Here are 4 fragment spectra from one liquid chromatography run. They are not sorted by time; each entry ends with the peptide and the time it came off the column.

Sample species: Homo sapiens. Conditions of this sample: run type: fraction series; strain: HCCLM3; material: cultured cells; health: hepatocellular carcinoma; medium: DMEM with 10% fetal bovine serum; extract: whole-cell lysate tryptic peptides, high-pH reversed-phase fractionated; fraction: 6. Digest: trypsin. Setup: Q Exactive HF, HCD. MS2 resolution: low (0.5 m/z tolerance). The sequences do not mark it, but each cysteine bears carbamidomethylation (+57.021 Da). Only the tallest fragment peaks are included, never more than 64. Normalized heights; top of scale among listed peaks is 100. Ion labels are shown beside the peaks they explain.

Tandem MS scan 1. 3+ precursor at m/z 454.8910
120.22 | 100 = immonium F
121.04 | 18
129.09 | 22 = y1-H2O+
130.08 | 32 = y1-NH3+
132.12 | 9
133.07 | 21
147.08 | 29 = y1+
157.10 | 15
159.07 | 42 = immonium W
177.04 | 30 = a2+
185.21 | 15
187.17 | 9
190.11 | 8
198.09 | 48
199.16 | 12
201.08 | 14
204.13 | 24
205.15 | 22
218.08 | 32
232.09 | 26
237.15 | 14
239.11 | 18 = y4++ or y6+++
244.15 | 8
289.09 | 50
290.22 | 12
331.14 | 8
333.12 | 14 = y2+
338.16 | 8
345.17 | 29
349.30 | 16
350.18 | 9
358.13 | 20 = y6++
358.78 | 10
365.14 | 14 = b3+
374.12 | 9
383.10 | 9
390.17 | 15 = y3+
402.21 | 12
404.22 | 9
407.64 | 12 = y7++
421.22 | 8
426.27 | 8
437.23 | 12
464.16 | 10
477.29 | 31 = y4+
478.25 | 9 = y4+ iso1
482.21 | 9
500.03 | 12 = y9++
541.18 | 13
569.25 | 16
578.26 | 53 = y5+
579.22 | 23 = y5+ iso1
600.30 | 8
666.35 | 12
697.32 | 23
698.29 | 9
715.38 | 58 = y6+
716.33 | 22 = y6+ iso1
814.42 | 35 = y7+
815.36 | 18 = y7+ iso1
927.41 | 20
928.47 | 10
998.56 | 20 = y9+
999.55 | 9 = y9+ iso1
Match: FGCALVHTSGWK (prob. 0.99)
RT (min): 42.0

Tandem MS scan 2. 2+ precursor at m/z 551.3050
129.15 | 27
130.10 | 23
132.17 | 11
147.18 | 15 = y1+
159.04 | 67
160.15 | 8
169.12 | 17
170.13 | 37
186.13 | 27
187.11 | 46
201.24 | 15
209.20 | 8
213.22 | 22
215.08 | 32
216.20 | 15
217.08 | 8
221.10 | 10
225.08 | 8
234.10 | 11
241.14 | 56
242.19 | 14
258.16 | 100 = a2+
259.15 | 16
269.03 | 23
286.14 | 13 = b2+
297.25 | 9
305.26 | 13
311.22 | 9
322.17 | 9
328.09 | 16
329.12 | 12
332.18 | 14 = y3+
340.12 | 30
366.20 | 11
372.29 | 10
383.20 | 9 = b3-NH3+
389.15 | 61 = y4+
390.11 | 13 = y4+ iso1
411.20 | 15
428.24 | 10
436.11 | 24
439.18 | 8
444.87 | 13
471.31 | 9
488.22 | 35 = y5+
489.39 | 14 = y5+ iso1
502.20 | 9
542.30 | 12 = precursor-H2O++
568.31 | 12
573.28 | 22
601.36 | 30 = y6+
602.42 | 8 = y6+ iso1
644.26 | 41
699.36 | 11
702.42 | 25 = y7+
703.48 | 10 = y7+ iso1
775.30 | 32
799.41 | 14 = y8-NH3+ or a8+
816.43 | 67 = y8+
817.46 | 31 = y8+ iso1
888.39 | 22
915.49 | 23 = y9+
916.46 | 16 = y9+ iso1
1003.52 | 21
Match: WVNTLVGGQK (prob. 0.99)
RT (min): 40.5

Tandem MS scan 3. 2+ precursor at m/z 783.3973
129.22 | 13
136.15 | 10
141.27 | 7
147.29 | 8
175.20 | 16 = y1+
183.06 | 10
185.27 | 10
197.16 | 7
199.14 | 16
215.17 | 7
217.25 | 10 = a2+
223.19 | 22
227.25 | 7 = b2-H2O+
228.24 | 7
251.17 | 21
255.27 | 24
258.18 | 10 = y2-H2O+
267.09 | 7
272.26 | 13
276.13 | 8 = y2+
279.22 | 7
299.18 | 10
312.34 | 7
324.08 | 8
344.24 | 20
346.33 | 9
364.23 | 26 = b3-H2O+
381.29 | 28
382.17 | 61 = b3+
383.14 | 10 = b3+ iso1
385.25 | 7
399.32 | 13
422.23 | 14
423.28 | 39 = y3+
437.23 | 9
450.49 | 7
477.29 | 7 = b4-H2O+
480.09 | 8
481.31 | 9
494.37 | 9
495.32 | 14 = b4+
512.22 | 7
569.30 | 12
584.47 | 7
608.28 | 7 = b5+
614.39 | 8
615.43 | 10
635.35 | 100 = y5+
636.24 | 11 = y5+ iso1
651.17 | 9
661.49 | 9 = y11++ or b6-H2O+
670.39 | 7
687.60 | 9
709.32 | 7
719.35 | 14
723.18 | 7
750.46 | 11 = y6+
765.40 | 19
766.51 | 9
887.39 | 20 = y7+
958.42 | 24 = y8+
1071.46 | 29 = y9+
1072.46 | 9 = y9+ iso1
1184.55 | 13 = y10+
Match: MIHLLAHDPDFTR (prob. 0.99)
RT (min): 45.3

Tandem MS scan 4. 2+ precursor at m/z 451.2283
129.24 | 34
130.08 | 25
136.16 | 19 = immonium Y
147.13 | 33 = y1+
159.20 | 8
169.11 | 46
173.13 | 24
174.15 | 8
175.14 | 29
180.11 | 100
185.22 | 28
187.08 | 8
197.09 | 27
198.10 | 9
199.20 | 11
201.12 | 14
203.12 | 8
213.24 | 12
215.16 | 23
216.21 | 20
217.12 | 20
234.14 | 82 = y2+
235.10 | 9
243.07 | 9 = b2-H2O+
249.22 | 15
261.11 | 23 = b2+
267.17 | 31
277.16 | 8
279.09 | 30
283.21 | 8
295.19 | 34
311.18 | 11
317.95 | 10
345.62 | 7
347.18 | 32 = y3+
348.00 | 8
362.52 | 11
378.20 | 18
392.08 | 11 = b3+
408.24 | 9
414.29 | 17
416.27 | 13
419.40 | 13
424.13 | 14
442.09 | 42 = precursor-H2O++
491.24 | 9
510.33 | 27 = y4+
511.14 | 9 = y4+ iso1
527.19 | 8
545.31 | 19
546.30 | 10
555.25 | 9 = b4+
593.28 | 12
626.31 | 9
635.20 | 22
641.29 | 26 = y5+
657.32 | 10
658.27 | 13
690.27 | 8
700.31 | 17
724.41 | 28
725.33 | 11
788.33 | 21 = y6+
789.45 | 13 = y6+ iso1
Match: LM(+15.99)MYISK (prob. 0.95)
RT (min): 39.7